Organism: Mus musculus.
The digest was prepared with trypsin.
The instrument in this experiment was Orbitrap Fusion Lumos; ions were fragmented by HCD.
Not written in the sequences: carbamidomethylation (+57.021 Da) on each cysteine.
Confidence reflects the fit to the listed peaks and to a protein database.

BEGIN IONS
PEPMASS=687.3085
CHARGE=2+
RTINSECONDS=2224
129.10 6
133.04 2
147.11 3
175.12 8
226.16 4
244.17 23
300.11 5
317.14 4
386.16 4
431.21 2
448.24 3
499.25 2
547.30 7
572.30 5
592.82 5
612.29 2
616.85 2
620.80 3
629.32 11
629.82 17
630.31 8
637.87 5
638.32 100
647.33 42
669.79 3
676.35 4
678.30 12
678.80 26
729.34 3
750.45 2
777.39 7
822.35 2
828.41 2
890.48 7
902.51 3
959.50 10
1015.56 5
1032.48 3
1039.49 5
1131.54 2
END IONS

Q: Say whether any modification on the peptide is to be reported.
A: Yes, the following: phosphorylation on S3.

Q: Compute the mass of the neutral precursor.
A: 1372.602 Da, the result of (m/z minus 1.00728) times 2.

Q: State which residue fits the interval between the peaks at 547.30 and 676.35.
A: A residue mass of 129.04, that of glutamate (E), matches the observed gap of 129.05.

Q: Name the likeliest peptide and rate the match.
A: {"CRS(+79.97)LTEVCLR": "99%"}

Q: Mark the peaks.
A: 638.32 = parent-H3PO4^2; 678.80 = parent-NH3^2; 678.30 = parent-H2O^2; 959.50 = y8-H3PO4; 175.12 = y1; 890.48 = y7; 777.39 = y6; 547.30 = y4; 300.11 = b2-NH3; 317.14 = b2; 676.35 = y5; 386.16 = b3-H3PO4; 448.24 = y3; 729.34 = b6-H3PO4; 133.04 = a1; 431.21 = y3-NH3; 828.41 = b7-H3PO4; 499.25 = b4-H3PO4

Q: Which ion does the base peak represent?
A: At m/z 638.32 the ion is parent-H3PO4^2, which denotes the whole peptide after loss of phosphoric acid.